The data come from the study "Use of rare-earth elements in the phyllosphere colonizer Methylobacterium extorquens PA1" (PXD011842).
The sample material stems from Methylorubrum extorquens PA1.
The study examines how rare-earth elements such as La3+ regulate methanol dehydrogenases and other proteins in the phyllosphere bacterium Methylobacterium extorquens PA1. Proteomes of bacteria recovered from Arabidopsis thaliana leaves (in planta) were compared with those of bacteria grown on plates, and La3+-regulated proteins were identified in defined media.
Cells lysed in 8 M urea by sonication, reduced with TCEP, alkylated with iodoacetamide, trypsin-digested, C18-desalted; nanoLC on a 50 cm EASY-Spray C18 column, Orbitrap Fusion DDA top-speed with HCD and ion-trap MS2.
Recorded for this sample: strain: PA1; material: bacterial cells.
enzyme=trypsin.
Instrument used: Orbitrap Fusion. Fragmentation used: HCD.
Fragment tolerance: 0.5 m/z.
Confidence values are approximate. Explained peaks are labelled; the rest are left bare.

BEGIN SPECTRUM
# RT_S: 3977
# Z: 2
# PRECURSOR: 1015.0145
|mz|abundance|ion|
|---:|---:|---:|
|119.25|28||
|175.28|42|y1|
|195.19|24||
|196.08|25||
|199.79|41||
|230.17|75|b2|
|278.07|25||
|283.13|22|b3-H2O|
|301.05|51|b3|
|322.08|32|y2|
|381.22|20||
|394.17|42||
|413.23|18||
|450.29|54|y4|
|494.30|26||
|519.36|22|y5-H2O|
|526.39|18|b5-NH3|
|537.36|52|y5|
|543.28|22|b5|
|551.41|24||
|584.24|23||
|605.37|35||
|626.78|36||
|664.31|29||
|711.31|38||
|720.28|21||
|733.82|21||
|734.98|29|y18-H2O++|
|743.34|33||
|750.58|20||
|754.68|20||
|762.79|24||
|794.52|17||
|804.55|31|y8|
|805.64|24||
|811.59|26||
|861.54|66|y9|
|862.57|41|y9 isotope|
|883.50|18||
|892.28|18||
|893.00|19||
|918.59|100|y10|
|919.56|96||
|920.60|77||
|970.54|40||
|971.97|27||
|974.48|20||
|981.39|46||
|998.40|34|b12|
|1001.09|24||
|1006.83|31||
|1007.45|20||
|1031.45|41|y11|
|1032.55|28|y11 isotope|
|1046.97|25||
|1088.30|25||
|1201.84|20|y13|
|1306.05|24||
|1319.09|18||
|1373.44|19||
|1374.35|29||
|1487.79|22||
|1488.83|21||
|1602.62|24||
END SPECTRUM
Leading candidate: TQAQNGGGGGGLLGGPGLSGAFR
Assignment confidence: 99%
Mods: none
Elemental formula: C85H137N29O29
Mass error: +0.4 ppm
Backbone bonds with an ion: 12 of 22
Precursor neutral mass: 2028.014 Da
Residues the ladder does not order: T1-Q2, Q4-N5, G11-L12, P16-L18, G20-A21